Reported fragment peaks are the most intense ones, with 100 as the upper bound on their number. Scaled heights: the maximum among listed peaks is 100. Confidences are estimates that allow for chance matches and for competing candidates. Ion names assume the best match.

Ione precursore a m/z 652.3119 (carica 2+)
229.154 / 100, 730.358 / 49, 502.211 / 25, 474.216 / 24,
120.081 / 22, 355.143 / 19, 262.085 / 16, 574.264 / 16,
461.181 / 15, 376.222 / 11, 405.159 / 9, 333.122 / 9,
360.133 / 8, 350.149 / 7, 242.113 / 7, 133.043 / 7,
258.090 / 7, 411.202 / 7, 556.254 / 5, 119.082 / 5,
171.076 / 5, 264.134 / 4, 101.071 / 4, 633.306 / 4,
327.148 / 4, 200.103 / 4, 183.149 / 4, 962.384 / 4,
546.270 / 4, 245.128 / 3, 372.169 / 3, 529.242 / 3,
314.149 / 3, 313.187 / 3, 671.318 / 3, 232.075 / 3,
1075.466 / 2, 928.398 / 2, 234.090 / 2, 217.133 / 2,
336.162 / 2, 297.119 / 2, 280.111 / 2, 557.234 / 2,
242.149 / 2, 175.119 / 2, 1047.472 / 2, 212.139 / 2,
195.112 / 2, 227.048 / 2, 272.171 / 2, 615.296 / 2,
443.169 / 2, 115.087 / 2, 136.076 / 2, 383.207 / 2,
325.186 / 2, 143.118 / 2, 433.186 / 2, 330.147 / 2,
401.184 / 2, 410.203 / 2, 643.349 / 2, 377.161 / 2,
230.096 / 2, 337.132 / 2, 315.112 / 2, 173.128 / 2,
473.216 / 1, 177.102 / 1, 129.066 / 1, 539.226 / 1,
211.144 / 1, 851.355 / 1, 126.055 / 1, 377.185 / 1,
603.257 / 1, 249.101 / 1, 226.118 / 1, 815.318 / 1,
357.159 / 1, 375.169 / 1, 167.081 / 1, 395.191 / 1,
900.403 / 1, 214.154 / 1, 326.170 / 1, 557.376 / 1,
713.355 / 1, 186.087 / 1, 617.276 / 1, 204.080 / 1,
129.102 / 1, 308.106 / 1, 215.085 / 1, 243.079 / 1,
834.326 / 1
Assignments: 229.154 is y2, 730.358 is y6, 502.211 is int. PPC[Carbamidomethyl]F, 120.081 is imm. F, 355.143 is int. PPC[Carbamidomethyl], 262.085 is b2, 574.264 is b5, 461.181 is b4, 376.222 is y3, 405.159 is int. PC[Carbamidomethyl]F, 333.122 is b3, 360.133 is int. C[Carbamidomethyl]AQ, 133.043 is imm. C(cam), 258.090 is int. PC[Carbamidomethyl], 556.254 is b5-H2O, 101.071 is imm. Q, 633.306 is y5, 200.103 is int. AQ, 546.270 is a5, 245.128 is int. FP, 313.187 is int. AQL, 671.318 is b6, 232.075 is int. C[Carbamidomethyl]A, 1075.466 is b9, 928.398 is b8, 234.090 is a2, 217.133 is int. FP-CO, 280.111 is int. C[Carbamidomethyl]F-CO, 557.234 is b5-NH3, 242.149 is int. QL, 1047.472 is a9, 195.112 is int. PP, 443.169 is b4-H2O, 433.186 is a4, 230.096 is int. PC[Carbamidomethyl]-CO, 315.112 is b3-H2O, 473.216 is int. C[Carbamidomethyl]AQL, 211.144 is y2-H2O, 900.403 is a8, 214.154 is int. QL-CO, 204.080 is int. C[Carbamidomethyl]A-CO, 308.106 is int. C[Carbamidomethyl]F
Call: TC[Carbamidomethyl]AQLPPC[Carbamidomethyl]FPI
Confidence: very strong
Modified residues: carbamidomethylation on C2 and carbamidomethylation on C8
Formula: C58H90N14O16S2
Calculated mass: 1302.6101 Da
Bond coverage: 7 of 10
Taxon: Homo sapiens
Precursor neutral mass: 1302.609 Da
Termini: one end was not made by the enzyme
Order taken from the database: T1-C2, P7-C8, P10-I11

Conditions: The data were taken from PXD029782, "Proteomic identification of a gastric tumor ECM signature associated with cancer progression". Sample: Homo sapiens. Tissue fragments decellularized (hypotonic buffer, 0.1% SDS, DNase); ECM homogenized in urea, reduced with DTT, alkylated with iodoacetamide, digested with PNGaseF and trypsin/Lys-C; label-free nanoLC-MS/MS on Ultimate 3000 with Q Exactive. Recorded for this sample: material: normal distant gastric mucosa ECM (decellularized); clinical group: gastric adenocarcinoma patient. Peptides were generated by digestion with trypsin. The peptide ions were fragmented by HCD; the mass spectrometer was Q Exactive.